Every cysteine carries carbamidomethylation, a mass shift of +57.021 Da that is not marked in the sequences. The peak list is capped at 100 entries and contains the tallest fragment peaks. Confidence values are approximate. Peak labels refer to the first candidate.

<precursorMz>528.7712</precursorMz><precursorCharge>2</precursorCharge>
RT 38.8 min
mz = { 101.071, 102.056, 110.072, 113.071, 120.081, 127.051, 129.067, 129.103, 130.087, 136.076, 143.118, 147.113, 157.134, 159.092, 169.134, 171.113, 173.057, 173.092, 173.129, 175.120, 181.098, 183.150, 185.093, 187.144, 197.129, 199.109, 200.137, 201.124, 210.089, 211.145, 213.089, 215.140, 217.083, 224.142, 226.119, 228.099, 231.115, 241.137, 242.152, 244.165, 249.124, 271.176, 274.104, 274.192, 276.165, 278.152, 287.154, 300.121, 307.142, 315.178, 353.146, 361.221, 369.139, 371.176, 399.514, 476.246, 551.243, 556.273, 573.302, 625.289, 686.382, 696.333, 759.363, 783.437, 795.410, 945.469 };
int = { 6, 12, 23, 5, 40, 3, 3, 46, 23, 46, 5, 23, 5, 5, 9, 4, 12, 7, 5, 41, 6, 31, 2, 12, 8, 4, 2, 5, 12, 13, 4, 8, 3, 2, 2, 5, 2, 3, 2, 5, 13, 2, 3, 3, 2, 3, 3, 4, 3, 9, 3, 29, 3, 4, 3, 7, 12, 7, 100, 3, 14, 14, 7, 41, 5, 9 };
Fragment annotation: y1 175.12; y2 274.19; y3 361.22; y4 476.25; y5 573.30; y5^2+ 287.15; y6 686.38; y7 783.44; b2 173.06; b3 274.10; y5-NH3 556.27; y5-H2O^2+ 278.15; b4-H2O 353.15; int PDS 300.12
Assignment: N[+0.9840]GTPLPDSVR
Match confidence: confident, 98%
Formula: C44H73N13O17
Error: +2.9 ppm
Share of listed intensity explained: 35%
Backbone bonds with an ion: 8 of 9
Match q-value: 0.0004
Protein: Peptidase U32 collagenase domain-containing protein (HMPREF9195_00676, A0AA87TFD5)
Location: 732-741
Observed mass: 1055.528 Da
Order not fixed by the main ion series: N1-G2

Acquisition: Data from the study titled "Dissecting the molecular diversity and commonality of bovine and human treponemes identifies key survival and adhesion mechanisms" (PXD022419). Recorded for this sample: material: cell pellet. Digest: trypsin. The instrument in this experiment was Q Exactive.